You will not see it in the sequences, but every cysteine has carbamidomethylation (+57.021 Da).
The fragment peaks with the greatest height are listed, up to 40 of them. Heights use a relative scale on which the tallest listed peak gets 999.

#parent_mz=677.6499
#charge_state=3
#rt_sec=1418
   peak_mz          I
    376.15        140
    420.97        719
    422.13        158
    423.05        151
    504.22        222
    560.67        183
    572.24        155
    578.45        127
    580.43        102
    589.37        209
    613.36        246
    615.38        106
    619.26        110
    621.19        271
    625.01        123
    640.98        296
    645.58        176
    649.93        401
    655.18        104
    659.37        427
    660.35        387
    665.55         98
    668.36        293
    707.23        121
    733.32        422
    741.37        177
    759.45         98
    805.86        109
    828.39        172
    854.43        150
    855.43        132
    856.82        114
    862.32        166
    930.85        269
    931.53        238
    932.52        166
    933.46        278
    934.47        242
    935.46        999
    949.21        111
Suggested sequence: VASKEPELGGGGSEGGDGAGSGR, 0.99
PTMs: none
Error: -1.1 ppm
Measured neutral mass: 2029.928 Da
Cleavage: one end was not made by the enzyme
Order not shown by the fragments: V1-A2, S3-E7, G18-A19, S21-R23
Assigned peaks:
376.15 y4
504.22 y6
619.26 y7
733.32 y9
862.32 y10
949.21 y11
560.67 y14++
589.37 y15++
930.85 y21++
621.19 y21+++
741.37 b7
854.43 b8
649.93 b14++
828.39 b19++
856.82 b20++
640.98 b14-H2O++

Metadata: Enzymatic digestion was performed using trypsin. Fragmentation | CID. Fragment m/z values are accurate only to about 0.5.